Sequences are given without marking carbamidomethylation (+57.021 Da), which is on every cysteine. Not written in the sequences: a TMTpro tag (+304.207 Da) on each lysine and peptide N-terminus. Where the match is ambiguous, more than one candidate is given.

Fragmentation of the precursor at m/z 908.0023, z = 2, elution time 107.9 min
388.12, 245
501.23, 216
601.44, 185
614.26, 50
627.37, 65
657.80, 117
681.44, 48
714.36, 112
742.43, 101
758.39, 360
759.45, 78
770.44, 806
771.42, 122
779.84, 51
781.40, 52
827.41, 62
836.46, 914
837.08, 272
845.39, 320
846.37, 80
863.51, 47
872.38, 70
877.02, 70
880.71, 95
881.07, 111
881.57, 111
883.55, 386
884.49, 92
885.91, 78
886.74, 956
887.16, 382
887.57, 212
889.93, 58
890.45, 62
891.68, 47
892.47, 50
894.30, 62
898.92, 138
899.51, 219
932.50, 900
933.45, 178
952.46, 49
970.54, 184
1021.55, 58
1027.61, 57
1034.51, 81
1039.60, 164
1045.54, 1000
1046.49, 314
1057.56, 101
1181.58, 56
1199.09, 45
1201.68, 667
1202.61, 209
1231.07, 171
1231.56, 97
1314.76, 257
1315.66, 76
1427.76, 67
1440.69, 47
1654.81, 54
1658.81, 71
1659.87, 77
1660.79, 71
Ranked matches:
1. TVEFLQEYIVNR: 90%
Modified residues: only the fixed ones | Formula: C77[13C]7H132N18[15N]2O24 | Calculated monoisotopic mass: 1813.9899 Da | Error: +0.1 ppm | Share of listed intensity explained: 10% | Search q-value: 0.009 | Organism: Homo sapiens | Observed mass: 1813.990 Da
Explained peaks:
388.12,y3
501.23,y4
781.40,b4
894.30,b5
898.92,precursor-H2O²⁺
1034.51,y8
1181.58,y9
1314.76,b8
1315.66,b8 M+1
1427.76,b9

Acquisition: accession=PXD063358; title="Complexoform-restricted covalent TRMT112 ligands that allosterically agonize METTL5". Sampled organism(s): Homo sapiens. Recorded for this sample: strain: Ramos; material: cells; extract: streptavidin enrichment of probe-labelled proteins (protein-directed ABPP); method: TMT multiplex, MS3, Orbitrap; multiplexed conditions: DMSO or competitors FWG-1A, FWG-1B, FWG-2A, FWG-2B (50 µM, 3 h) followed by alkyne probes FWG-3A, FWG-3B, FWG-4A, FWG-4B (10 µM, 1 h); fraction: 08. The digesting enzyme was trypsin. How were the ions fragmented? By CID. Low-resolution MS/MS; allow 0.5 m/z on fragment masses.